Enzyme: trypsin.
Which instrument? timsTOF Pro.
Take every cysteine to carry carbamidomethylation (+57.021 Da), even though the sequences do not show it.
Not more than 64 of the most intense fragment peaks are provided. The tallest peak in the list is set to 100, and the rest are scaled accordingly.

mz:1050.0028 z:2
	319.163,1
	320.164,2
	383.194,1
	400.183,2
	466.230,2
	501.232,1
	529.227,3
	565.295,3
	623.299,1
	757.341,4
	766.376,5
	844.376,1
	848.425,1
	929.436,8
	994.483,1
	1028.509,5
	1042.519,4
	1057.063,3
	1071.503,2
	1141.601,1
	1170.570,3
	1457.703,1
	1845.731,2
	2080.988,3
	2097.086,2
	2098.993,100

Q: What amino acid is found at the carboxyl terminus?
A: That is lysine (K).

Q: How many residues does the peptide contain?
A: It contains 20 residues.

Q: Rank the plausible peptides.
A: LGGGDELDSNLVYSNVFGDK
Chance of being right: 99%
Other contenders: -

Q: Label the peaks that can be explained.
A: 319.163 -> y3+, 466.230 -> y4+, 565.295 -> y5+, 766.376 -> y7+, 929.436 -> y8+, 1028.509 -> y9+, 1141.601 -> y10+, 1457.703 -> y13+, 400.183 -> b5+, 529.227 -> b6+, 757.341 -> b8+, 844.376 -> b9+, 1071.503 -> b11+, 1170.570 -> b12+, 501.232 -> a6+, 2098.993 -> p+

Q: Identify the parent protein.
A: TonB-dependent receptor (CCNA_01047, A0A0H3C715), residues 192 to 211.

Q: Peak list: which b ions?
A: b5, b6, b8, b9, b11 and b12.